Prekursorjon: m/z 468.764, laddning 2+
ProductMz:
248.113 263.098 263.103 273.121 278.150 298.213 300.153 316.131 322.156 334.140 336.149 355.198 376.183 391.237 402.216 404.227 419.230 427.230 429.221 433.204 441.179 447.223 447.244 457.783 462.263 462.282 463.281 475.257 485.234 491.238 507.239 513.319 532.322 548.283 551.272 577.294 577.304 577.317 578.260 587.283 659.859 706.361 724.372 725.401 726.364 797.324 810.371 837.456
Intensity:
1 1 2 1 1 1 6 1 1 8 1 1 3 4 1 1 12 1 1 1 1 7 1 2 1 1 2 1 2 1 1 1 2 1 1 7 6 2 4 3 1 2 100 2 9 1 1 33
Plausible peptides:
* VIFDALMK [0.99]
Chemical formula: C44H73N9O11S
Bond coverage: 6 of 7
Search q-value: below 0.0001
From protein: DUF4835 family protein (D1632_01270, A0A3M7LD17)
Location: 232-239
Organism: Chryseobacterium nematophagum
Neutral mass: 935.513 Da
Order not shown by the fragments: M7-K8
Interpreted peaks:
- 263.103: internal FD
- 278.150: y2
- 300.153: internal DAL
- 334.140: internal FDA
- 391.237: y3
- 419.230: y7^2+
- 447.223: internal IFDA
- 462.282: y4
- 475.257: b4
- 577.304: y5
- 706.361: y6-H2O
- 724.372: y6
- 837.456: y7

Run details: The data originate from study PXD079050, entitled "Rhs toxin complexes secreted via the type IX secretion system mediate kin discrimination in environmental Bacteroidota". organism=Chryseobacterium nematophagum. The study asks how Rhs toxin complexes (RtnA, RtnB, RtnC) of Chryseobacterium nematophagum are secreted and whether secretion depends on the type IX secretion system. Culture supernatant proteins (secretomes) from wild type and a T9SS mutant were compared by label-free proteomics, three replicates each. Sample details: material: culture supernatant (secreted proteins); genotype: wild type; time: overnight culture; extract: TCA precipitation. Protease: trypsin. MS/MS acquired on timsTOF HT.